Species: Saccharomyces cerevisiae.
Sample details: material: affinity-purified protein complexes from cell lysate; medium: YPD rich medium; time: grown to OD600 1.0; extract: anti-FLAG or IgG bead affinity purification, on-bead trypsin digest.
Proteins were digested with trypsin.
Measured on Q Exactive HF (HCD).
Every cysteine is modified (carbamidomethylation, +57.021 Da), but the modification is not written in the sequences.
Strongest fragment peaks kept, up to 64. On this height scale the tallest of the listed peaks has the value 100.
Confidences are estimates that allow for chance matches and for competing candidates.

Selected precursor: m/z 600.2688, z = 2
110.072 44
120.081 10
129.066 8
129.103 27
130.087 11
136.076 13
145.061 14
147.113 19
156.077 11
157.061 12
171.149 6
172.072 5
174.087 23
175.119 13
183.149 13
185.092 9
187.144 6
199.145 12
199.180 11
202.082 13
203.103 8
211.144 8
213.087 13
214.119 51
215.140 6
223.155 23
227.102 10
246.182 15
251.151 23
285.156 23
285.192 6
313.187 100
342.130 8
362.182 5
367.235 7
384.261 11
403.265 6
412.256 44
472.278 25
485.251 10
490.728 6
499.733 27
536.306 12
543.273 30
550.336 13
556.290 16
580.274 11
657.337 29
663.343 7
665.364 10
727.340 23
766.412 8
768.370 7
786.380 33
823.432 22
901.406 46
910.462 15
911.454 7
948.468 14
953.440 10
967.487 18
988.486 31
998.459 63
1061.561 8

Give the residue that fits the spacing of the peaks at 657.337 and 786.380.
The observed gap, 129.043, agrees with the residue mass of glutamate (E), 129.043.

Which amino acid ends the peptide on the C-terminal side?
Arginine (R)

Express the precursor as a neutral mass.
It is 1198.523 Da, since (m/z − 1.00728) × 2 gives that value.

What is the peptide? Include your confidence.
NSPDETAFYR (confident)

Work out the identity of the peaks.
998.459 y8, 901.406 y7, 786.380 y6, 657.337 y5, 499.733 y8++, 174.087 a2, 556.290 y4, 136.076 immonium Y, 175.119 y1, 202.082 b2, 120.081 immonium F, 485.251 y3, 342.130 internal PDE, 768.370 y6-H2O, 490.728 y8-H2O++